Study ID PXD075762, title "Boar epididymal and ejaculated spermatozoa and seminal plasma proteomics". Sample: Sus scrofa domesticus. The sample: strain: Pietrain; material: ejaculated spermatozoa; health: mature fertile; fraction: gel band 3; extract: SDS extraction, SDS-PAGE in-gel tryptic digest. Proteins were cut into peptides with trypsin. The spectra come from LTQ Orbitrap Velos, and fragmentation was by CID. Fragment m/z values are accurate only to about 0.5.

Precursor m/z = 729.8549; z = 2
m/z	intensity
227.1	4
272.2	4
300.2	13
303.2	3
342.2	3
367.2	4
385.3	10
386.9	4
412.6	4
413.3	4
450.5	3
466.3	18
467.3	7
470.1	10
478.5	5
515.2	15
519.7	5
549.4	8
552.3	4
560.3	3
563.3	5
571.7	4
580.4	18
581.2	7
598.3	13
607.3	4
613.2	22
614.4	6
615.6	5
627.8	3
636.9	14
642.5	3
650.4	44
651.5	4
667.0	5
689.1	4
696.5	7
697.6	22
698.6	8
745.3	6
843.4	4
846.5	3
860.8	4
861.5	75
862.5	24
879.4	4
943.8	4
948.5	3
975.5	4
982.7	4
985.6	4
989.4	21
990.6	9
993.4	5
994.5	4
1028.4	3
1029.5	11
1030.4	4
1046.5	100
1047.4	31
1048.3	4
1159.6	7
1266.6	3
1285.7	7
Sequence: ADLLGQFTM(ox)YQR
Chance of being right: 0.99
Molecular formula: C64H99N17O20S | Monoisotopic mass: 1457.6973 Da | Share of listed intensity explained: 66% | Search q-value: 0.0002 | Measured neutral mass: 1457.695 Da
Explained peaks:
227.1	4	none
272.2	4	a3
300.2	13	b3
303.2	3	y2
342.2	3	none
367.2	4	none
385.3	10	a4
386.9	4	none
412.6	4	none
413.3	4	b4
450.5	3	none
466.3	18	y3
467.3	7	y3 M+1
470.1	10	b5
478.5	5	none
515.2	15	none
519.7	5	none
549.4	8	none
552.3	4	none
560.3	3	none
563.3	5	none
571.7	4	none
580.4	18	y9++ or b6-H2O
581.2	7	none
598.3	13	b6
607.3	4	none
613.2	22	y4
614.4	6	y4 M+1
615.6	5	none
627.8	3	none
636.9	14	y10++
642.5	3	none
650.4	44	none
651.5	4	none
667.0	5	none
689.1	4	none
696.5	7	none
697.6	22	none
698.6	8	none
745.3	6	b7
843.4	4	y6-H2O
846.5	3	b8
860.8	4	none
861.5	75	y6
862.5	24	y6 M+1
879.4	4	none
943.8	4	none
948.5	3	none
975.5	4	b9-H2O
982.7	4	none
985.6	4	none
989.4	21	y7
990.6	9	none
993.4	5	b9
994.5	4	b9 M+1
1028.4	3	y8-H2O
1029.5	11	y8-NH3
1030.4	4	y8-NH3 M+1
1046.5	100	y8
1047.4	31	y8 M+1
1048.3	4	none
1159.6	7	y9
1266.6	3	b11-H2O
1285.7	7	none